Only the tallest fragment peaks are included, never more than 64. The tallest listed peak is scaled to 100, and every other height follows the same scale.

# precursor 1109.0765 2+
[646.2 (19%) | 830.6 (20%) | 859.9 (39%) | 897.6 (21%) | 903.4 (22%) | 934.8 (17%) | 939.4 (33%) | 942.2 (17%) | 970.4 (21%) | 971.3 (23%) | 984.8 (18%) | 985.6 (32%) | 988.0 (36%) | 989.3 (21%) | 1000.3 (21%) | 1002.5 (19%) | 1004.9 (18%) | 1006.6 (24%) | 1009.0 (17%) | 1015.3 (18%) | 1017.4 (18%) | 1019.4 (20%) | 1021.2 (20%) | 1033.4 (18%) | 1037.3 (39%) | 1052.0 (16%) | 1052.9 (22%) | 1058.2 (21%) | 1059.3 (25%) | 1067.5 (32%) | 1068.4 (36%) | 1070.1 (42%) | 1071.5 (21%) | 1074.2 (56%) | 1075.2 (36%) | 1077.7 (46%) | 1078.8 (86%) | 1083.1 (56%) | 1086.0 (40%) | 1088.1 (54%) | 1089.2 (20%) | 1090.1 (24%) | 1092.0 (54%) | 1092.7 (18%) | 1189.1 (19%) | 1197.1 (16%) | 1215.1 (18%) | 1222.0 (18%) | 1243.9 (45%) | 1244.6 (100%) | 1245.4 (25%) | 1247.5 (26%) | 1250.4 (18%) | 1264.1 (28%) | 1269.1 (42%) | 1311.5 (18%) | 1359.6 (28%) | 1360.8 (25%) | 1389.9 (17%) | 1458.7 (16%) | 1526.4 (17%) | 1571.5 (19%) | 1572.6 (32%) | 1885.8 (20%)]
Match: IETELRDIC(cam)NDVLSLLE(cam)K
Est. probability: 35%
Next best: none of these - 65%
Measured neutral mass: 2216.138 Da
Peak labels: {"y5": 646.2, "b8": 970.4, "y16(2+)": 988.0, "b10": 1244.6, "y10": 1247.5, "b11": 1359.6, "b12": 1458.7}

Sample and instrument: Enzymatic digestion was performed using trypsin. The spectra were recorded with CID fragmentation. The fragment scans are low resolution (about ±0.5 m/z).